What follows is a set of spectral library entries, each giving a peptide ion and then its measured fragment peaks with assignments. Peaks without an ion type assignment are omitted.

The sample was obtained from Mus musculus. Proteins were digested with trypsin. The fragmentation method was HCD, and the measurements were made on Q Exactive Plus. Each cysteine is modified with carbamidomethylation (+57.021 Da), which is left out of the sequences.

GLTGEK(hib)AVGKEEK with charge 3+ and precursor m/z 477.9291
102.055 4 immonium E
129.103 21 y1-H2O
130.087 10 y1-NH3
131.081 4 int(TG-CO)
141.066 3 int(TG-H2O)
143.118 100 a2
147.113 16 y1
159.077 13 int(TG)
171.113 19 b2
186.124 10 int(GK)
187.072 6 int(GE)
258.146 12 y2-H2O
258.182 4 int(K(hib)A-CO)
270.110 3 int(TGE-H2O)
272.162 3 b3
276.156 12 y2
286.177 3 int(K(hib)A)
288.119 4 int(TGE)
315.168 3 int(GKE)
326.173 6 int(EK(hib)-H2O)
344.185 3 int(EK(hib))
345.193 3 y6++
383.193 5 int(GEK(hib)-H2O)
385.247 3 int(K(hib)AV)
387.187 11 y3-H2O
401.206 8 int(GEK(hib))
405.199 8 y3
414.238 3 int(VGKE)
440.218 3 b5-H2O
444.210 4 int(GKEE)
471.926 3 parent-H2O+++
472.251 6 parent-NH3+++
487.782 10 y8++
502.252 6 int(TGEK(hib))
533.294 5 y4
552.301 3 y9++
571.808 3 y10-H2O++
572.307 8 y5-H2O
573.292 4 y5-NH3
580.816 13 y10++
590.316 38 y5
622.332 3 y11-H2O++
631.336 12 y11++
654.351 5 b6-H2O
671.376 3 y6-H2O
689.386 27 y6
725.386 4 b7-H2O
760.423 38 y7
974.559 12 y8
Confidence: fairly confident

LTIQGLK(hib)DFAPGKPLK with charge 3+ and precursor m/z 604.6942
101.071 4 immonium Q
120.081 50 immonium F
129.102 25 y1-H2O
130.086 7 y1-NH3
147.113 20 y1
183.150 10 int(PL-CO)
186.088 9 int(QG)
186.124 8 int(GK)
187.145 66 a2
197.129 14 b2-H2O
211.144 8 int(PL)
215.139 31 b2
242.150 14 int(IQ)
260.198 8 y2
283.177 49 int(PGK)
299.171 20 int(IQG)
310.213 14 b3-H2O
320.214 24 y6++
330.167 17 int(K(hib)D)
339.237 7 y3-H2O
343.198 5 int(TIQ)
354.212 7 int(APGK)
357.250 70 y3
385.245 8 int(GLK(hib))
477.238 5 int(K(hib)DF)
485.347 7 y4
493.314 16 int(PGKPL)
495.294 7 b5-H2O
496.276 10 b5-NH3
500.273 7 int(GLK(hib)D)
513.302 9 b5
542.368 10 y5
593.849 5 y10++
608.379 8 b6-H2O
639.421 100 y6
678.900 4 y12++
710.458 19 y7
733.918 8 y13-H2O++
734.426 10 y13-H2O++ 13C
857.534 13 y8
955.555 7 b8
972.554 24 y9
1186.678 9 y10
1356.789 7 y12
Confidence: fairly confident

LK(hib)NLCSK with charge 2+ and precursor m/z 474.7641
129.103 29 y1-H2O
130.087 11 y1-NH3
133.043 25 immonium C(cam)
147.113 19 y1
200.140 20 int(NL-CO)
216.135 8 y2-H2O
220.076 4 int(CS-CO)
228.135 21 int(NL)
234.146 34 y2
248.071 8 int(CS)
274.121 4 int(LC)
300.229 19 a2
310.215 4 b2-H2O
328.224 27 b2
329.183 22 int(K(hib)N)
376.166 7 y3-H2O
377.147 7 y3-NH3
388.166 23 int(NLC)
394.176 81 y3
409.217 4 y6-H2O++
418.221 5 y6++
424.258 6 b3-H2O
442.268 31 b3
507.261 36 y4
555.355 4 b4
602.300 3 int(K(hib)NLC)
603.296 4 y5-H2O
604.279 19 y5-NH3
621.305 100 y5
817.428 10 y6-H2O
835.438 57 y6
Confidence: fairly confident

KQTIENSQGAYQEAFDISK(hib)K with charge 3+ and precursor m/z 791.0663
101.071 13 immonium Q
120.081 16 immonium F
129.103 17 y1-H2O
130.086 6 y1-NH3
136.076 100 immonium Y
147.113 12 y1
201.124 5 int(IS)
216.098 8 int(SQ)
239.152 5 b2-H2O
240.135 6 b2-NH3
257.162 5 b2
258.109 12 int(QE)
292.130 24 int(YQ)
302.172 10 int(SK(hib))
329.146 6 int(QEA)
330.142 5 int(NSQ)
334.141 9 int(AFD)
358.212 5 b3
361.245 26 y2
392.207 5 b7-H2O++
401.212 8 b7++
421.176 7 int(YQE)
448.279 50 y3
463.185 6 int(EAFD)
471.294 9 b4
485.243 6 b9-NH3++
493.749 13 b9++
529.273 5 b10++
561.363 28 y4
567.299 6 y9-H2O++
600.340 10 b5
676.389 30 y5
714.384 11 b6
784.389 6 b7-NH3
801.417 9 b7
823.462 35 y6
894.499 40 y7
929.462 7 b8
969.478 5 b9-NH3
986.493 14 b9
1005.526 8 y8-H2O
1023.539 33 y8
1040.509 13 b10-NH3
1057.531 35 b10
1134.572 16 y9-NH3
1151.598 8 y9
1220.598 9 b11
1314.663 7 y10
Confidence: fairly confident

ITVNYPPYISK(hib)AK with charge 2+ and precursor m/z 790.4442
129.102 7 y1-H2O
136.076 17 immonium Y
147.112 8 y1
187.145 25 a2
197.129 20 b2-H2O
201.123 8 y2-NH3
214.120 14 int(VN)
215.140 16 b2
218.150 5 y2
233.128 4 int(YP-CO)
250.119 12 int(NY-CO)
261.124 6 int(YP)
278.113 10 int(NY)
296.197 12 b3-H2O
315.167 17 int(TVN)
358.177 9 int(YPP)
377.183 4 int(VNY)
428.252 8 b4
432.283 7 y3
446.761 5 y7++
471.259 12 int(PPYI)
474.239 6 int(VNYP)
478.228 5 int(TVNY)
495.289 21 y8++
519.314 18 y4
558.296 6 int(PPYIS)
591.314 7 b5
632.401 9 y5
772.428 9 int(PPYISK(hib))
892.518 29 y7
971.564 7 y8-H2O
989.570 100 y8
1152.630 7 y9
1266.686 5 y10
Confidence: fairly confident